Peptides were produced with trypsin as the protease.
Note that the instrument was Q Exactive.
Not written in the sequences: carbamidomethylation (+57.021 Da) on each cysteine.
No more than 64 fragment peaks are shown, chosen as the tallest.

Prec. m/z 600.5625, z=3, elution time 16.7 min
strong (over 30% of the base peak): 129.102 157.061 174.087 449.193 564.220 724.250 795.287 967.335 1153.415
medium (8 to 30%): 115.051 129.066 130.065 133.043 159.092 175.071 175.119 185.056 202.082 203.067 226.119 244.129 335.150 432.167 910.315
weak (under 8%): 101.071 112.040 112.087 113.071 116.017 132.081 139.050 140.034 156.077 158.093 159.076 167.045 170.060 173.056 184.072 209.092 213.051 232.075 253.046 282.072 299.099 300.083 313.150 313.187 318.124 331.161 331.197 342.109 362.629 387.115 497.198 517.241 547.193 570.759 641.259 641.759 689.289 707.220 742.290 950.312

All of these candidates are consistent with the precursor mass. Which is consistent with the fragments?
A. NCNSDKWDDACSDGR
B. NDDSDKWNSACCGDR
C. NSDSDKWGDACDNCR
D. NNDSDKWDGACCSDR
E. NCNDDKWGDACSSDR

The answer is C, NSDSDKWGDACDNCR. The b and y ions that match come to 2 for A, 2 for B, 13 for C, 1 for D and 1 for E.

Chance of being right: 99%
Peak identities: 112.087 immonium R-NH3 | 133.043 immonium C(cam) | 158.093 y_1-NH3 | 159.092 immonium W | 173.056 internal-GD | 174.087 a_2 | 175.071 internal-SD-CO | 175.119 y_1 | 184.072 b_2-H2O | 185.056 b_2-NH3 | 202.082 b_2 | 203.067 internal-SD | 232.075 internal-AC | 244.129 internal-DK | 299.099 b_3-H2O | 300.083 b_3-NH3 | 313.150 internal-SDK-H2O | 318.124 y_2-NH3 | 331.161 internal-SDK | 335.150 y_2 | 362.629 y_5²⁺ | 387.115 b_4-NH3 | 432.167 y_3-NH3 | 449.193 y_3 | 517.241 internal-SDKW | 547.193 y_4-NH3 | 564.220 y_4 | 641.259 y_10²⁺ | 641.759 y_10²⁺ 13C | 707.220 y_5-NH3 | 724.250 y_5 | 742.290 y_12²⁺ | 795.287 y_6 | 910.315 y_7 | 950.312 y_8-NH3 | 967.335 y_8 | 1153.415 y_9